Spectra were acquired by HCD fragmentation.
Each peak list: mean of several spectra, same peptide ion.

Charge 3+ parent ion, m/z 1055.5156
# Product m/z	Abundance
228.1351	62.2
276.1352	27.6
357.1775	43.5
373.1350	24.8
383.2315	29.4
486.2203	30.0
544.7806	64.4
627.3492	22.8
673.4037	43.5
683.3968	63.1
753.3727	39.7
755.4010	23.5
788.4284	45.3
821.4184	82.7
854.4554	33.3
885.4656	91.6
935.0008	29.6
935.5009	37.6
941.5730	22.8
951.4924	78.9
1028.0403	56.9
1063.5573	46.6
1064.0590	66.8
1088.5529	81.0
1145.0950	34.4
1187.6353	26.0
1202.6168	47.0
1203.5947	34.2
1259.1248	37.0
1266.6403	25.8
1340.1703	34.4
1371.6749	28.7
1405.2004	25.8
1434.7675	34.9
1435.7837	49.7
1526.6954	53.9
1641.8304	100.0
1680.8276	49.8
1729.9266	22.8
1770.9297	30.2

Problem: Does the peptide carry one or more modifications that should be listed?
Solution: No modifications to list.

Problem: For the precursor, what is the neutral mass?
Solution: 3163.525 Da, calculated as (m/z − 1.00728) × 3.

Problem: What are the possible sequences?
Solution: INEEFQDYAWVKPEDLVHYDLNVATR
P(correct): 0.99
Lower-ranked matches: none found

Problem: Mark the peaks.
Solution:
b2: 228.1351
int FQ: 276.1352
b3: 357.1775
int NEE: 373.1350
b4: 486.2203
y9 2+: 544.7806
y6: 673.4037
y7: 788.4284
y14 2+: 821.4184
y15 2+: 885.4656
y16 2+: 935.0008
y16 2+ isotope: 935.5009
y8: 951.4924
y17 2+: 1028.0403
y18 2+: 1063.5573
y18 2+ isotope: 1064.0590
y9: 1088.5529
y19 2+: 1145.0950
y21 2+: 1266.6403
y22 2+: 1340.1703
y14: 1641.8304

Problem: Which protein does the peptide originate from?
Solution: Nucleoside triphosphatase NudI (nudI, P52006), residues 107 to 132.